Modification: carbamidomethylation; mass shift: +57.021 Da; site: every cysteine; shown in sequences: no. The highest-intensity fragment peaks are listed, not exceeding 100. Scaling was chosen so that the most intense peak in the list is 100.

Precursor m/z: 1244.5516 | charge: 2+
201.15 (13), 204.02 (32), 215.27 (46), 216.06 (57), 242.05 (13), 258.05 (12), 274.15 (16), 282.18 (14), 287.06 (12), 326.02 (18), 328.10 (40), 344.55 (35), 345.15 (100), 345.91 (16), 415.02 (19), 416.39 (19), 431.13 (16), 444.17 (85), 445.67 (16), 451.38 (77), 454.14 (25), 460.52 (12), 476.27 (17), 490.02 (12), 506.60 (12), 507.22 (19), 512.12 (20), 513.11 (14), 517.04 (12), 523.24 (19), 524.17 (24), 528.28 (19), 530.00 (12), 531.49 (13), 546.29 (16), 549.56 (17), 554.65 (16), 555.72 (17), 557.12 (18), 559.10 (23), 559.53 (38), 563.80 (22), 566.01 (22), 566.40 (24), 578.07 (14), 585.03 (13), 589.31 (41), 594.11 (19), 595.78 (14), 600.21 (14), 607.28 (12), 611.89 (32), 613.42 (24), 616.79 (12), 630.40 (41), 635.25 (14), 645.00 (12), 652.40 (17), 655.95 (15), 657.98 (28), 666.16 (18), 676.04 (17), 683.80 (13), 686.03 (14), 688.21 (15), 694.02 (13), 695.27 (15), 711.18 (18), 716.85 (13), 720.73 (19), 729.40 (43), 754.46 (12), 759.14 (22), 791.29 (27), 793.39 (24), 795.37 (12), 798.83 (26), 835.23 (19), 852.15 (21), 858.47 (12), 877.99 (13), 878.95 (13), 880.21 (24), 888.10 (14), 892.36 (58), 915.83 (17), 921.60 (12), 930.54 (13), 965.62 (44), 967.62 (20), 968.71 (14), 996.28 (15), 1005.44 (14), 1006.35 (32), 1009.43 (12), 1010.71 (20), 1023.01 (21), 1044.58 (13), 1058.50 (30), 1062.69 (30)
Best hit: SQEVDVAYICTESSSHEDYIR
Estimated probability: 99%
Could also be: none found
Molecular formula: C104H158N28O41S | Calculated mass: 2487.0860 Da | Precursor error: +1.1 ppm | Cleavages seen: 12 of 20 | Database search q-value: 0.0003 | Protein: Biliverdin reductase A (Blvra, Q9CY64) | Location: 64-84 | Order not fixed by the main ion series: S1-Q2, V6-A7, C10-T11, E12-S13, S14-H16, Y19-R21
Peak labels:
216.06	b2
328.10	b3-NH3
345.15	b3
444.17	b4
451.38	y3
559.10	b5
566.40	y4
611.89	y10^2
695.27	y5
729.40	b7
892.36	b8
965.62	y16^2
1005.44	b9
1006.35	y8

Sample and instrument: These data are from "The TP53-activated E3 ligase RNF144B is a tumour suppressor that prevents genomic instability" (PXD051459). Sample from Mus musculus. Experimental condition: material: oncogene-expressing (E1A, HRas G12V) mouse embryonic fibroblasts; genotype: Rnf144b knockdown (shRNA); medium: DMEM with 10% FBS. Proteins were subjected to digestion with trypsin. Spectra were acquired by HCD fragmentation; the instrument was Orbitrap Eclipse. Fragment masses are of low resolution, good to about 0.5 m/z.